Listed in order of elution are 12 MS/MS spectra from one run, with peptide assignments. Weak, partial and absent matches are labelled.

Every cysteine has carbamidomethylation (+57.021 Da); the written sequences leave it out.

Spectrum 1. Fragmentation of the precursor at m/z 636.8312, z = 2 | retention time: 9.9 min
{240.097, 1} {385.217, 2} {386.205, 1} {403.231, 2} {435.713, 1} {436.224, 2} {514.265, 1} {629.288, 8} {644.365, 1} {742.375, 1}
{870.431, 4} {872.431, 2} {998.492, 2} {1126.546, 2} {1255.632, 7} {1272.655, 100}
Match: unassigned
Measured neutral mass: 1271.648 Da

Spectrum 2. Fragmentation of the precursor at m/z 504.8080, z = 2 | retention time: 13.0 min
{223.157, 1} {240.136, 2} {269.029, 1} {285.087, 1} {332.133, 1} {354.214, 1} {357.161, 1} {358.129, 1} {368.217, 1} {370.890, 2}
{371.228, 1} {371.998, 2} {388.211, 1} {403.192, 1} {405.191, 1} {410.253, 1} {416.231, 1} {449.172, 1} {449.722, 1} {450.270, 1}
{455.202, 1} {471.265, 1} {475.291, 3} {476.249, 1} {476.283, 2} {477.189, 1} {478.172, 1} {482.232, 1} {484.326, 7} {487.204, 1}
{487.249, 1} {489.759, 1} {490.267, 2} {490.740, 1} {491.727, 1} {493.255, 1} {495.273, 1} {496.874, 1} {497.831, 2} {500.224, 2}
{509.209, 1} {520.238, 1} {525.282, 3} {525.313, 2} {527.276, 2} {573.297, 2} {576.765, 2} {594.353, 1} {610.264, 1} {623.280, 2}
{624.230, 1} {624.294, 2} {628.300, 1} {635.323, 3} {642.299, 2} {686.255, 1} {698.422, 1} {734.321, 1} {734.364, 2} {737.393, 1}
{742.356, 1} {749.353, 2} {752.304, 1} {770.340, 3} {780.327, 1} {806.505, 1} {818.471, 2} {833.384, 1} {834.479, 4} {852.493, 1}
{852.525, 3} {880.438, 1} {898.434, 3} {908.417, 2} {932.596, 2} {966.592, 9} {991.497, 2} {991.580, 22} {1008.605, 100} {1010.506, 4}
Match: RRPDLPVR (confidence 50%); another sequence or form (confidence 50%)
Measured neutral mass: 1007.601 Da
Identified fragments: 354.214 = y3-NH3 | 368.217 = b6^2+ | 371.228 = y3 | 410.253 = b3 | 484.326 = y4 | 525.282 = b4 | 834.479 = b7 | 852.493 = y7

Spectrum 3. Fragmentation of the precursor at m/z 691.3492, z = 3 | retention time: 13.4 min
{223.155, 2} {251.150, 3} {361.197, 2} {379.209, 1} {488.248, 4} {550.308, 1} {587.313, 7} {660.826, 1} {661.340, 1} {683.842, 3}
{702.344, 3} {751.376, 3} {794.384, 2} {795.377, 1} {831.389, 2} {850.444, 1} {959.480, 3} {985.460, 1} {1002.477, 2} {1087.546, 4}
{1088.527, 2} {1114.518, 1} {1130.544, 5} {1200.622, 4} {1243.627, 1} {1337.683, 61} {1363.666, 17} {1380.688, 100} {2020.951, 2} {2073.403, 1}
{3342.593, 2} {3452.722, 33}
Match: not identified
Measured neutral mass: 2071.026 Da

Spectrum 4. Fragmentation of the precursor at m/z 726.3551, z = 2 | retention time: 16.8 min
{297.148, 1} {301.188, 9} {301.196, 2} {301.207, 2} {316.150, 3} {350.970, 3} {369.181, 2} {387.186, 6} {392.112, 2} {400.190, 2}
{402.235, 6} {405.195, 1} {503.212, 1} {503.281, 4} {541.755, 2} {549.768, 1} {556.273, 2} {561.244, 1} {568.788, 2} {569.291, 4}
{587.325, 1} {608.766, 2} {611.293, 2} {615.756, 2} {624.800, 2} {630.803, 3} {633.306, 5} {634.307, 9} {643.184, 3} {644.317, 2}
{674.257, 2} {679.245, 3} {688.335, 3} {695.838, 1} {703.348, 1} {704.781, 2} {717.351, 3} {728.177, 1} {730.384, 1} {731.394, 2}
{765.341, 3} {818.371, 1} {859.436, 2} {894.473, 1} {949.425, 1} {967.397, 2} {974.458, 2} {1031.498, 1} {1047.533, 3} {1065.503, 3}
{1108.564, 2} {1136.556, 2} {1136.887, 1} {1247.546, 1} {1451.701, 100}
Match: none found
Measured neutral mass: 1450.696 Da

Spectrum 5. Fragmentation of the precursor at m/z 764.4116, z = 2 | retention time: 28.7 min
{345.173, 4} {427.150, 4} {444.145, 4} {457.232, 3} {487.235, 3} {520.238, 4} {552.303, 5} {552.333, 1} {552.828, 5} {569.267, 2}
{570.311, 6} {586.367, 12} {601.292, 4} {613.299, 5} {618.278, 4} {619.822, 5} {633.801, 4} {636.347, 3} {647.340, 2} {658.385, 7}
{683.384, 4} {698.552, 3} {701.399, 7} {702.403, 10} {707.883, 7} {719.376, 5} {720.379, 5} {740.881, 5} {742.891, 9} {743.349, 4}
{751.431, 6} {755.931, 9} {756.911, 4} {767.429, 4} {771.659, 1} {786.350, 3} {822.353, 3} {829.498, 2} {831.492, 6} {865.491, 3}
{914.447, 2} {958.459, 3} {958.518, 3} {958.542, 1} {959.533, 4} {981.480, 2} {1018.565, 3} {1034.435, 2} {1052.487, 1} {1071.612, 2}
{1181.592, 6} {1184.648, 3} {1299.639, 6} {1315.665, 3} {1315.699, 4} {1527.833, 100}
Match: none found
Measured neutral mass: 1526.809 Da

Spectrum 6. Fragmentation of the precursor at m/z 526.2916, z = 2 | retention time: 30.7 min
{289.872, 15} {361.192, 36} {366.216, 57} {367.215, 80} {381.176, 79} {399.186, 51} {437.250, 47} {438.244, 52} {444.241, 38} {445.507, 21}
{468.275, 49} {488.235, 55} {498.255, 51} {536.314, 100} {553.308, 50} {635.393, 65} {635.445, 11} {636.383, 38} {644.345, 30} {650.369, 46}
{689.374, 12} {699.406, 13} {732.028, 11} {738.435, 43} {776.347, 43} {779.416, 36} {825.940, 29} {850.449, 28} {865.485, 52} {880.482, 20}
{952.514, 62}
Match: none found
Measured neutral mass: 1050.569 Da

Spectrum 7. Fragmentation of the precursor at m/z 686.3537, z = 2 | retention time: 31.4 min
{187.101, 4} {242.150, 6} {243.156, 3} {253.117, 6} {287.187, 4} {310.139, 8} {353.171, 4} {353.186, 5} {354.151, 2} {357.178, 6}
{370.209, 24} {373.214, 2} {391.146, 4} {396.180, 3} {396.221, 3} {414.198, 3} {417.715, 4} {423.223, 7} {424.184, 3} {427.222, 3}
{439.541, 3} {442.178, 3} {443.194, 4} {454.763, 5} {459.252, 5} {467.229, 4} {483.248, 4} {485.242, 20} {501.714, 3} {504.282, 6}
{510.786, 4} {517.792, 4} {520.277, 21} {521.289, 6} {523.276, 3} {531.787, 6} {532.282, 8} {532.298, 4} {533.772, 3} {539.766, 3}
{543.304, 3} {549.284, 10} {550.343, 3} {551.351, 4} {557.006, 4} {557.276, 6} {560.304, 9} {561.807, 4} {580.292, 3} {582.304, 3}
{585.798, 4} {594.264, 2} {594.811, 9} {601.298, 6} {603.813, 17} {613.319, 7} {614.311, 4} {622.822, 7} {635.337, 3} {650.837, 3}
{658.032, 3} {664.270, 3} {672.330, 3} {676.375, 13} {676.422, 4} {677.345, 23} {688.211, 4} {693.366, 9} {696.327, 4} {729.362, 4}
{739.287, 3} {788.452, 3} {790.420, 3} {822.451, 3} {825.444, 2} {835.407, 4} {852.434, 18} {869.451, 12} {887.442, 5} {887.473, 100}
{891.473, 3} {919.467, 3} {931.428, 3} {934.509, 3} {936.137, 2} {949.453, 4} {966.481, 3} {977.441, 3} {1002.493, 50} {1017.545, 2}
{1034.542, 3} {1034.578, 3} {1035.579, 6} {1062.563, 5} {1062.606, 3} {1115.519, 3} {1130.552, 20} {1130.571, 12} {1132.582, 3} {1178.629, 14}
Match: not identified
Measured neutral mass: 1370.693 Da

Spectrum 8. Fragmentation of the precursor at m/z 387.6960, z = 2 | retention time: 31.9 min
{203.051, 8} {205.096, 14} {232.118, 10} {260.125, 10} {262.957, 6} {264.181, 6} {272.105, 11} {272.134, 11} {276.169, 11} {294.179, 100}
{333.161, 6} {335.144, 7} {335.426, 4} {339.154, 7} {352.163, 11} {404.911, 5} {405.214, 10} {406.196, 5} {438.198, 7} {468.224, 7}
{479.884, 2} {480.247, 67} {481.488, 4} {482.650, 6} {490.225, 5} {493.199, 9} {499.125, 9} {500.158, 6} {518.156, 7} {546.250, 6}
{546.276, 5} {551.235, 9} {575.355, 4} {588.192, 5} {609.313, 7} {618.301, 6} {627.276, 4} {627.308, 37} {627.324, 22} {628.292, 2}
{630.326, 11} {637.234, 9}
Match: not identified
Measured neutral mass: 773.377 Da

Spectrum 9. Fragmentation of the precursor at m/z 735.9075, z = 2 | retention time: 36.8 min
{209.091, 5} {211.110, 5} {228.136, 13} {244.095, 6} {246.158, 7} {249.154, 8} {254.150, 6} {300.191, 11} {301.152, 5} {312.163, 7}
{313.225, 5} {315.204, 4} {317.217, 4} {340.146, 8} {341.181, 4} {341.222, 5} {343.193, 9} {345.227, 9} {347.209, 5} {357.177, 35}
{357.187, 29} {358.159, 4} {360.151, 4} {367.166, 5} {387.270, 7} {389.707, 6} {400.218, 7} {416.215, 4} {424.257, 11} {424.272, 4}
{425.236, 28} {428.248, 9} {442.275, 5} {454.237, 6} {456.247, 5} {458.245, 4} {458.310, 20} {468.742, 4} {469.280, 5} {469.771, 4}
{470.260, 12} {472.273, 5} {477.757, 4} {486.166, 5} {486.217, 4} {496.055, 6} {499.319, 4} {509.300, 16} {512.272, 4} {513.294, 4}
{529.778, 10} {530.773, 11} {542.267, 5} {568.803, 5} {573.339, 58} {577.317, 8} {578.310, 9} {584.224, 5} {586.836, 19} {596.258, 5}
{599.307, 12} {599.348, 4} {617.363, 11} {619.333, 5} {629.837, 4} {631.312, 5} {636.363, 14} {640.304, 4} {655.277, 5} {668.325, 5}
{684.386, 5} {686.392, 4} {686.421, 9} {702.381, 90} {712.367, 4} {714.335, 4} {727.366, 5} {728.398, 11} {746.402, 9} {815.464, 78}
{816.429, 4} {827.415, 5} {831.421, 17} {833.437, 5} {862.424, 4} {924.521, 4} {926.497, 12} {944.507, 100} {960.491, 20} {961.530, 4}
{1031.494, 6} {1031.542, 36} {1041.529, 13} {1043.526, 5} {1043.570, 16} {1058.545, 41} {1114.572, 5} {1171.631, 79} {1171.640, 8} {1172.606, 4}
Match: no reliable match
Measured neutral mass: 1469.800 Da

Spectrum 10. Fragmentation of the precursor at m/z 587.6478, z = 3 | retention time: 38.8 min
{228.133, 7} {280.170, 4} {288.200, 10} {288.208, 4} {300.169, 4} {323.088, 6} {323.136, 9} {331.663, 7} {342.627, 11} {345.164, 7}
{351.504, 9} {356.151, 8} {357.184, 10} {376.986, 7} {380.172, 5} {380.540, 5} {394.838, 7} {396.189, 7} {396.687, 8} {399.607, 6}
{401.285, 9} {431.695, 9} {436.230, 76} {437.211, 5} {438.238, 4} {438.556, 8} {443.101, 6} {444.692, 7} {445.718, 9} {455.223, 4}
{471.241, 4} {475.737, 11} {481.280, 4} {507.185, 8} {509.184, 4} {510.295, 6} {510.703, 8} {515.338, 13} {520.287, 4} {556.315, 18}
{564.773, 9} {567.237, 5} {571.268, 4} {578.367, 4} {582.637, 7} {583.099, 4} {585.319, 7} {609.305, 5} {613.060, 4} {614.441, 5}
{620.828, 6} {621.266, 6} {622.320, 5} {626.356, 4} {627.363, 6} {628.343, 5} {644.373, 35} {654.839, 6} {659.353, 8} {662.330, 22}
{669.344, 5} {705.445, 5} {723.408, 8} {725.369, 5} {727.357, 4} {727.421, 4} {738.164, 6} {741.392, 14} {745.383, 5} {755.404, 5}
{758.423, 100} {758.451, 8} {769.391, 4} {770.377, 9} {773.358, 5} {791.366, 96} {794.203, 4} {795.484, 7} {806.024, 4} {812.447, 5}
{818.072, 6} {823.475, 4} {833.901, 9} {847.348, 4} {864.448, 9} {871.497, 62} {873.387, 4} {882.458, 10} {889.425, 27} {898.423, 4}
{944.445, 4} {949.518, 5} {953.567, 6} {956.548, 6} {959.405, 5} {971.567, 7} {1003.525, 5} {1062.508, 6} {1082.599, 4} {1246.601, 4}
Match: unknown
Measured neutral mass: 1759.922 Da

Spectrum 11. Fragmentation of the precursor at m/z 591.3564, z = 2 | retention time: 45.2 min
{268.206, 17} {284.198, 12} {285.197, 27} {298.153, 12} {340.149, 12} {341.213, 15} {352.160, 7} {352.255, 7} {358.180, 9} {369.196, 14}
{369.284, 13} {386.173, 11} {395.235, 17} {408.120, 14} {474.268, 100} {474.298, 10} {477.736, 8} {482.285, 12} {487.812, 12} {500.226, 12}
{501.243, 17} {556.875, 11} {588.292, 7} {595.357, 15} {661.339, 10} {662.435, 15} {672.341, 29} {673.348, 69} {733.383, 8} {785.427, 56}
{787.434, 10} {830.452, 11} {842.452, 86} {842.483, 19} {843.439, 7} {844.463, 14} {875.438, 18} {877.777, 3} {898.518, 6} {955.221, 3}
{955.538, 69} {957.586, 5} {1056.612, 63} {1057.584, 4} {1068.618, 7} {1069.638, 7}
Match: no reliable match
Measured neutral mass: 1180.698 Da

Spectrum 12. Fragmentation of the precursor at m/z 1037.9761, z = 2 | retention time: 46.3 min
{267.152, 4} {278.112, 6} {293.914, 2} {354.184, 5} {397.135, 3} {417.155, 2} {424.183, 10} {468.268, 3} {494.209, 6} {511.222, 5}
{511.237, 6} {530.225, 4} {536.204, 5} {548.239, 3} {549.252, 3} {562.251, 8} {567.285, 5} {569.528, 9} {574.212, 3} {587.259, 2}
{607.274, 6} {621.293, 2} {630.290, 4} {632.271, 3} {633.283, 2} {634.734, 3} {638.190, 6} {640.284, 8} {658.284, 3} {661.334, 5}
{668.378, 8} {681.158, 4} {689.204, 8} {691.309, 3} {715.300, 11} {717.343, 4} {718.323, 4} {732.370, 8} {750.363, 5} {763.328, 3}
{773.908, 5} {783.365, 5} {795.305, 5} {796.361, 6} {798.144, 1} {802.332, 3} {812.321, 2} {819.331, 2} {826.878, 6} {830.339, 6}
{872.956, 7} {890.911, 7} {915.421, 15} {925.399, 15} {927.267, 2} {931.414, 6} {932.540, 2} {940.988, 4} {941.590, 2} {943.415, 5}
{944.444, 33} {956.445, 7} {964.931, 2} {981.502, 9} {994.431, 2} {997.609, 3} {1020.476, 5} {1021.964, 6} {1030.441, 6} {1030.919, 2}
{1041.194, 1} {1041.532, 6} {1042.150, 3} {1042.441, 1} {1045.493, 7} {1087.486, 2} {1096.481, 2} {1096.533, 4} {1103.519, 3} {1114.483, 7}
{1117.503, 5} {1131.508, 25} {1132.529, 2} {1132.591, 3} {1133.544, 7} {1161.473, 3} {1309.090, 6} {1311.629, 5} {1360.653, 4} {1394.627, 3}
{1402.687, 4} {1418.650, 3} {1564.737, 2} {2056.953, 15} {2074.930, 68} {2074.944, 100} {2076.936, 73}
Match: unknown
Measured neutral mass: 2073.938 Da

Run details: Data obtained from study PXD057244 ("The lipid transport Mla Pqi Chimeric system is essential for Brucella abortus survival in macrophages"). Species of origin: Brucella abortus. The study characterises Mpc, a lipid transport complex with homology to the Mla and Pqi systems, in Brucella abortus, looking at its roles in envelope stress tolerance, macrophage survival and outer membrane vesicle lipid composition. This proteomics dataset is a Strep-tag pull-down of MpcA from a strain carrying chromosomal MpcA-StrepTag, used to identify its interaction partners. Sample details: material: cell lysate; extract: Strep-tag affinity pull-down of MpcA (MagStrep XT beads). Cleavage enzyme: trypsin. Note that the instrument was timsTOF Pro.